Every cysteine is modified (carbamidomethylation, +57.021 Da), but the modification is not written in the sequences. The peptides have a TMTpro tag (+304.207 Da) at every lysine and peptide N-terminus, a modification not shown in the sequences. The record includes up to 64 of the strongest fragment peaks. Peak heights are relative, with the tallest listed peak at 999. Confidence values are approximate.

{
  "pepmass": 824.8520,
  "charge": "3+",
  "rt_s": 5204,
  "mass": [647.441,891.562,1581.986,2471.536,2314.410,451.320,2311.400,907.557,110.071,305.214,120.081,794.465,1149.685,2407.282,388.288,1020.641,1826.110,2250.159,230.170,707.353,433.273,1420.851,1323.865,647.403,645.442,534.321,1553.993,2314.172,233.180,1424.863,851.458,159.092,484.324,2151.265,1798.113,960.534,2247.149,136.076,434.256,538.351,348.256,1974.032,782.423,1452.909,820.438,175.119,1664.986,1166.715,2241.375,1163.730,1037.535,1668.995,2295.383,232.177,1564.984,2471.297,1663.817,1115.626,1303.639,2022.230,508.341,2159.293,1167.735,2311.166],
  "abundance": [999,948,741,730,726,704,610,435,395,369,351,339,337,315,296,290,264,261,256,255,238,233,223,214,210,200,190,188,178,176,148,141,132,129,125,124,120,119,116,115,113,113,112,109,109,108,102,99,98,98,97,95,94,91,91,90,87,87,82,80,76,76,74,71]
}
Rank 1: QTIFLLEKPFPVK
Match confidence: 99%
Close rivals: none found
Theoretical neutral mass: 2471.5337 Da
Precursor mass error: +0.2 ppm
Explained intensity: 47%
From protein: Protein arginine N-methyltransferase 3 (Prmt3, O70467)
Residues: 479-491
Taxon: Rattus norvegicus
Neutral mass: 2471.534 Da
Residues the ladder does not order: P9-F10, P11-V12
Peak assignments:
* 120.081 = F immonium
* 305.214 = whole tag
* 433.273 = b1+
* 451.320 = y1+
* 534.321 = b2+
* 647.403 = b3+
* 647.441 = y3+
* 794.465 = b4+
* 891.562 = y5+
* 907.557 = b5+
* 1020.641 = b6+
* 1149.685 = b7+
* 1323.865 = y6+
* 1452.909 = y7+
* 1553.993 = a8+
* 1581.986 = b8+
* 1798.113 = a10+
* 1826.110 = b10+
* 2022.230 = b12+

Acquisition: organism=Rattus norvegicus. Sample conditions: material: hippocampus; time: aged (70 weeks old at start); tmt mix: ethanol gavage and water gavage rats; fraction: 23. Digest: trypsin. Acquired on Q Exactive HF.